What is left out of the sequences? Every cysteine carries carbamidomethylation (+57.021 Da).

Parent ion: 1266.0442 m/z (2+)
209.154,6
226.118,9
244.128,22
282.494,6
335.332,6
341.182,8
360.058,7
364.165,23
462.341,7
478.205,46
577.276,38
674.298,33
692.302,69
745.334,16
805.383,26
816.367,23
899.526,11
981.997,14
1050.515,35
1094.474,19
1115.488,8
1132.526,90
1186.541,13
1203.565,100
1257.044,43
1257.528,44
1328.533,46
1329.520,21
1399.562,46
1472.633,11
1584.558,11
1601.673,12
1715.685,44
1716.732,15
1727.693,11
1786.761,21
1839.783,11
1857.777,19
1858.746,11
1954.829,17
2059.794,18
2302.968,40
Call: VEDKSDAANEN[Ammonia-loss]GDAPTEIDVNGCK
Assignment confidence: low, 60%
Lower-ranked matches: VEDKSDAAN[Ammonia-loss]ENGDAPTEIDVNGCK (very low, 10%)
The peaks do not settle the modification site.
Observed mass: 2530.074 Da
Annotated peaks for the leading candidate: {"DK internal": 244.128, "y3": 364.165, "y4": 478.205, "y5": 577.276, "b6": 674.298, "y6": 692.302, "b7": 745.334, "y7": 805.383, "b8": 816.367, "y21^2": 1094.474, "y10-NH3": 1115.488, "y10": 1132.526, "y11-NH3": 1186.541, "y11": 1203.565, "prec-H2O^2": 1257.044, "prec-NH3^2": 1257.528, "b13": 1328.533, "b13 13C": 1329.520, "b14": 1399.562, "y14": 1472.633, "y15": 1601.673, "y17": 1786.761, "b18": 1839.783, "y18": 1857.777, "b19": 1954.829, "y22": 2302.968}

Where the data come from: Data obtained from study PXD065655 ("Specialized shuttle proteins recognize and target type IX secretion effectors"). The sample analysed here came from Flavobacterium johnsoniae. Digestion was done with trypsin. Spectra were acquired on Q Exactive Plus. Multiply charged fragments may be listed at their singly charged m/z, since the data were charge-deconvoluted.